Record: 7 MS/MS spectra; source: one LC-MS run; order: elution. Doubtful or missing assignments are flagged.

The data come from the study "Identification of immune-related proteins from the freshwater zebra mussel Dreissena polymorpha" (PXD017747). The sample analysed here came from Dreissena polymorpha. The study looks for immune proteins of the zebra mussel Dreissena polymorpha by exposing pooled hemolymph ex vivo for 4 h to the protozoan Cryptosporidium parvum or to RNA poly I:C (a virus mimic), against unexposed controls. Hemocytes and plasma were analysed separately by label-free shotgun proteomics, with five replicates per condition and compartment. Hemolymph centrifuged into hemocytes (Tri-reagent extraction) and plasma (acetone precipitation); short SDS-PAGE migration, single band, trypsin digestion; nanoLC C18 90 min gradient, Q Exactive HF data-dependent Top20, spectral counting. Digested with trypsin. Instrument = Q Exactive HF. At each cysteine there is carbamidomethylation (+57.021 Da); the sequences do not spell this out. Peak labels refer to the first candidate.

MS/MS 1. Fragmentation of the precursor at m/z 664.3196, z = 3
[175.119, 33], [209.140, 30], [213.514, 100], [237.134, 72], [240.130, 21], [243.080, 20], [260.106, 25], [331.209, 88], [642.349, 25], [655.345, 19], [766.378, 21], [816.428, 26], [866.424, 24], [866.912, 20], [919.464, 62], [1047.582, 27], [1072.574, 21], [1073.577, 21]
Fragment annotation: {"y1 +R": 175.119, "y3 +GV": 331.209, "y8": 816.428, "y10 +KQ": 1072.574, "y14(2+)": 766.378, "y16(2+) +AE": 866.424, "b2 +MQ": 260.106, "b2-NH3": 243.080, "y10 iso1": 1073.577}
Best match: MQAEMEAQKQGGKQN[Deamidated]GVR, 0.90
Calculated mass: 1989.9360 Da | Bond coverage: 6 of 17 | Species: Dreissena polymorpha | Precursor neutral mass: 1989.937 Da | Residues whose order the peaks leave open: M1-Q2, A3-E4, M5-Q8, K9-Q10, G11-N15, G16-V17

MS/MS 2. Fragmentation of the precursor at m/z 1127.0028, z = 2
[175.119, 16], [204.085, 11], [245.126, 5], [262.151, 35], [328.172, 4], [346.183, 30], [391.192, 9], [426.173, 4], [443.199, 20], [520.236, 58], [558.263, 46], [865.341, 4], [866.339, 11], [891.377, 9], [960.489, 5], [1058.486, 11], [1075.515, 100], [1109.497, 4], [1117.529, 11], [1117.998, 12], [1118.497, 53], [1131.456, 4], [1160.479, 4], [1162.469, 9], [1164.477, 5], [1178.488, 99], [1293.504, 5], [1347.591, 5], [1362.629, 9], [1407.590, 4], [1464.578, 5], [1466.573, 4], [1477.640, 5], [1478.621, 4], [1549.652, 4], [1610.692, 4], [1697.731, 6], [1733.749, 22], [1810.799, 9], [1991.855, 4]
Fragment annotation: none made
Best match: no reliable match
Precursor neutral mass: 2251.991 Da

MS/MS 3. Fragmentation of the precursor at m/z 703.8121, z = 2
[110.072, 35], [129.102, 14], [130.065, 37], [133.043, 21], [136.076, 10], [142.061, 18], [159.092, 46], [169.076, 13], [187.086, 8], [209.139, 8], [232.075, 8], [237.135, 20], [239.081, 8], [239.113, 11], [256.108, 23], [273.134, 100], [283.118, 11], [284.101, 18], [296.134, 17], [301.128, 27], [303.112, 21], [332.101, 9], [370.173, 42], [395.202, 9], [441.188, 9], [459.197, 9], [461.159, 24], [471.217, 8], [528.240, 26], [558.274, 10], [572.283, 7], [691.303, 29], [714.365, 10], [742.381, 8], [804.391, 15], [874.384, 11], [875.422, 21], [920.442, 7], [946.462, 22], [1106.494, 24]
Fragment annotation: {"y3 +HVD": 370.173, "y4 +T": 471.217, "y5 +G": 528.240, "y6 +Y": 691.303, "y7 +L": 804.391, "y8 +A": 875.422, "y9 +A": 946.462, "y10 +C": 1106.494, "b2 +NW": 301.128, "b3 +C": 461.159, "b2-H2O": 283.118, "b2-NH3": 284.101, "a2": 273.134, "int HV-CO": 209.139, "int CA": 232.075, "int HV": 237.135, "int TH": 239.113, "int GTH": 296.134, "int CAA": 303.112, "int GTHV": 395.202, "int YGTH": 459.197, "imm. H": 110.072, "imm. C(cam)": 133.043, "imm. Y": 136.076, "imm. W": 159.092}
Best match: NWCAALYGTHVD, 0.99
Calculated mass: 1405.6085 Da | Bond coverage: 8 of 11 | Species: Dreissena polymorpha | Precursor neutral mass: 1405.610 Da | Residues whose order the peaks leave open: N1-W2, H10-D12

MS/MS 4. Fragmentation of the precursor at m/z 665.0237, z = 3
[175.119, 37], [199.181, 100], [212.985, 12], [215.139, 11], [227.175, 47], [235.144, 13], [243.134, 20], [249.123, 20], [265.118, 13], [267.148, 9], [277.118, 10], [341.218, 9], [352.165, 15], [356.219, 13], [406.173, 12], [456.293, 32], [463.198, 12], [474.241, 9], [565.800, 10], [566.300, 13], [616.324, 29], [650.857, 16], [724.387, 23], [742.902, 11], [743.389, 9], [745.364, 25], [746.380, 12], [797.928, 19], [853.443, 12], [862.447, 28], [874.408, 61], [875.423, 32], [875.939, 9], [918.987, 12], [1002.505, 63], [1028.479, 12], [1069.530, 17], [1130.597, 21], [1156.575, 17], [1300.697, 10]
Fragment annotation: none made
Best match: no reliable match
Precursor neutral mass: 1992.049 Da

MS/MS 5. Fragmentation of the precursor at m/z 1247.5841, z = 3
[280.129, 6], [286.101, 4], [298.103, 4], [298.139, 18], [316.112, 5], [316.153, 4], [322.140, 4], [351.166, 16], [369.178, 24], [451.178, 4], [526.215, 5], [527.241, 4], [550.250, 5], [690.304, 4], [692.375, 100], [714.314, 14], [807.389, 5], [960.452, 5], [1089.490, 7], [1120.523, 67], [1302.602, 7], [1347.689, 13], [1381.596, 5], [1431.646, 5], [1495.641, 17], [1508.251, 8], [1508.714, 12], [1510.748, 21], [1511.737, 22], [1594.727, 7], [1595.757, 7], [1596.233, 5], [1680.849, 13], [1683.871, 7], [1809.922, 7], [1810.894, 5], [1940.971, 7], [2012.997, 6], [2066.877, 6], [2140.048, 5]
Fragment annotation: {"y6": 692.375, "y7 +D": 807.389, "y10 +PSE": 1120.523, "y12 +VK": 1347.689, "y13 +Y": 1510.748, "y15 +GI": 1680.849, "y16 +E": 1809.922, "y17 +M": 1940.971, "y19 +QA": 2140.048, "y22(2+) +N[Deamidated]YW": 1302.602, "y26(2+)": 1508.714, "y28(2+) +SS": 1595.757, "b3 +EVS": 316.153, "b5 +AY": 550.250, "b3-H2O": 298.139, "b4-H2O": 369.178, "int SAY": 322.140, "int PSEDP": 526.215}
Best match: EVSAYSSPSDLN[Deamidated]YWQAMEGIYVKPSEDPVGTYR with an M+1 precursor, 0.75; EVSAYSSPSDLNYWQAMEGIYVKPSEDPVGTYR with an M+2 precursor, 0.10; EVSAYSSPSDLNYWQ[Deamidated]AMEGIYVKPSEDPVGTYR with an M+1 precursor, 0.05
Either deamidation, or the instrument picked a heavier isotope.
Precursor neutral mass: 3739.730 Da (M+1 peak)

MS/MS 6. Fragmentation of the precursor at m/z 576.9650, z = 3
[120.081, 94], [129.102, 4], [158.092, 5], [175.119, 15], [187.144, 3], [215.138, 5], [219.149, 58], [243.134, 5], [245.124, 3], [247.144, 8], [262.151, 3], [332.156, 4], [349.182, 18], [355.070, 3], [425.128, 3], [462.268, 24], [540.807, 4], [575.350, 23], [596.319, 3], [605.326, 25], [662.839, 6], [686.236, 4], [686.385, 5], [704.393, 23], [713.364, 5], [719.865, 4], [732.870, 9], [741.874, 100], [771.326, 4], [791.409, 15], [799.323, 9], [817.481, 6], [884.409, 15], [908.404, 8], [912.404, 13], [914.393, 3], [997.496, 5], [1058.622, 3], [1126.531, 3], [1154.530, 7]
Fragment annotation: {"y1 +R": 175.119, "y2 +S": 262.151, "y3 +S": 349.182, "y4 +L": 462.268, "y5 +I": 575.350, "y6 +E": 704.393, "y7 +I": 817.481, "y10 +GAL": 1058.622, "y12(2+) +D[Cation:Na]E": 662.839, "y13(2+) +T": 713.364, "y14(2+) +G": 741.874, "y15(2+) +V": 791.409, "b2 +FV": 247.144, "b8": 799.323, "b9 +L": 912.404, "b11 +IE": 1154.530, "y1-NH3": 158.092, "y2-NH3": 245.124, "y3-NH3": 332.156, "y6-H2O": 686.385, "y14-H2O(2+)": 732.870, "a2": 219.149, "a8": 771.326, "a9": 884.409, "a11": 1126.531, "int IE-CO": 215.138, "int IE": 243.134, "int GTD[Cation:Na]E": 425.128, "imm. F": 120.081}
Best match: FVGTDEGALIEILSSR with a sodium ion in place of a proton (+21.982 Da) (unlocalised), 0.90
Precursor neutral mass: 1727.873 Da

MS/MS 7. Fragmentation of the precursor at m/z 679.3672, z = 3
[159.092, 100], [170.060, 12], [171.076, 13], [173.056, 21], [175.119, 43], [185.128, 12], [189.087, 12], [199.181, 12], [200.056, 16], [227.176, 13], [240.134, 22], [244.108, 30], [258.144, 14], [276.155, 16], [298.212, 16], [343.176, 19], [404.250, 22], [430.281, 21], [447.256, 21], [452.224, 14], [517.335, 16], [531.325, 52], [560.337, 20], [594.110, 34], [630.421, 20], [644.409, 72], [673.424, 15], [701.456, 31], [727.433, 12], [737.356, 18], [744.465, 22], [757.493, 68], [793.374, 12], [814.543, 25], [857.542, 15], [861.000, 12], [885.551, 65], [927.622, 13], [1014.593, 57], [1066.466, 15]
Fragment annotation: {"y2 +EK": 276.155, "y3 +K": 404.250, "y4 +I": 517.335, "y5 +L": 630.421, "y6 +A": 701.456, "y7 +L": 814.543, "y8 +L": 927.622, "b2 +GD": 173.056, "y2-H2O": 258.144}
Best match: GDTSGDYEK[Carbamyl]LLLALIKEK, 0.30; GDTSGDYEKLLLALIK[Carbamyl]EK, 0.10; other, 0.60
The peaks do not settle the modification site.
Precursor neutral mass: 2035.080 Da